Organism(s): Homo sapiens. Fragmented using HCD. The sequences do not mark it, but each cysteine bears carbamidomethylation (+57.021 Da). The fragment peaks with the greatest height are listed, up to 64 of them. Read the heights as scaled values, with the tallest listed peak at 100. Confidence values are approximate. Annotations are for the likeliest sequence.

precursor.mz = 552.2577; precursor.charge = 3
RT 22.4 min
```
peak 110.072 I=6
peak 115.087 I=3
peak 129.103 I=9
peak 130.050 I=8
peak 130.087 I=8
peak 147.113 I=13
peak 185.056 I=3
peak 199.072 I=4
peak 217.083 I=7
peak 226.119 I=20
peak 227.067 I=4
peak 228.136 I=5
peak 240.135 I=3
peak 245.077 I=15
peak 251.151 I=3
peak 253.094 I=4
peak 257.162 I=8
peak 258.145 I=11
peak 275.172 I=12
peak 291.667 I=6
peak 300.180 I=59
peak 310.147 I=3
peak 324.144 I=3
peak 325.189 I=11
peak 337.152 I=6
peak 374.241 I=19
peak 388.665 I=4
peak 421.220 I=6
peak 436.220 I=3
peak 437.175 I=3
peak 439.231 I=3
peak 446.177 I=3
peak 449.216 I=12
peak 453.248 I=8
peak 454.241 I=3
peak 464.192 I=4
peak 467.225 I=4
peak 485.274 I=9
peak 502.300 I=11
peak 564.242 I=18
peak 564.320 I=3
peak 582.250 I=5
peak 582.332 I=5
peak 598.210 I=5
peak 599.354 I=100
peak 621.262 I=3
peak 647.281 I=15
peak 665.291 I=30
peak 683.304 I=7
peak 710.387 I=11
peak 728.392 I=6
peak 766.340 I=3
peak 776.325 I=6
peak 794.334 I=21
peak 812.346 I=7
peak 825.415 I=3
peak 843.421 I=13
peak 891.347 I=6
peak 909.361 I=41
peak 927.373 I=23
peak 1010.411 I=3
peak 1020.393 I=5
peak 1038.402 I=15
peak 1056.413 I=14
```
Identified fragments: 147.113 [y1 +K], 275.172 [y2 +Q], 374.241 [y3 +V], 502.300 [y4 +Q], 599.354 [y5 +P], 300.180 [y5^2], 728.392 [y6 +E], 843.421 [y7 +D], 217.083 [b2 +ES], 467.225 [b4 +LH], 582.250 [b5 +D], 683.304 [b6 +T], 812.346 [b7 +E], 927.373 [b8 +D], 464.192 [b8^2], 1056.413 [b9 +E], 129.103 [y1-H2O], 130.087 [y1-NH3], 257.162 [y2-H2O], 258.145 [y2-NH3], 485.274 [y4-NH3], 582.332 [y5-NH3], 291.667 [y5-NH3^2], 710.387 [y6-H2O], 825.415 [y7-H2O], 199.072 [b2-H2O], 449.216 [b4-H2O], 564.242 [b5-H2O], 665.291 [b6-H2O], 794.334 [b7-H2O], 909.361 [b8-H2O], 1038.402 [b9-H2O], 439.231 [a4], 226.119 [internal-PQ], 227.067 [internal-ED-H2O], 228.136 [internal-QV], 245.077 [internal-ED], 251.151 [internal-LH], 253.094 [internal-HD], 325.189 [internal-PQV], 453.248 [internal-PQVQ], 110.072 [Imm-H]
Proposed sequence: ESLHDTEDEPQVQK
Assignment confidence: 99%
Chemical formula: C68H107N19O29 | Calculated monoisotopic mass: 1653.7482 Da | Explained intensity: 86% | Backbone bonds with an ion: 11 of 13 | Taxon: Homo sapiens | Order not shown by the fragments: E1-S2, L3-H4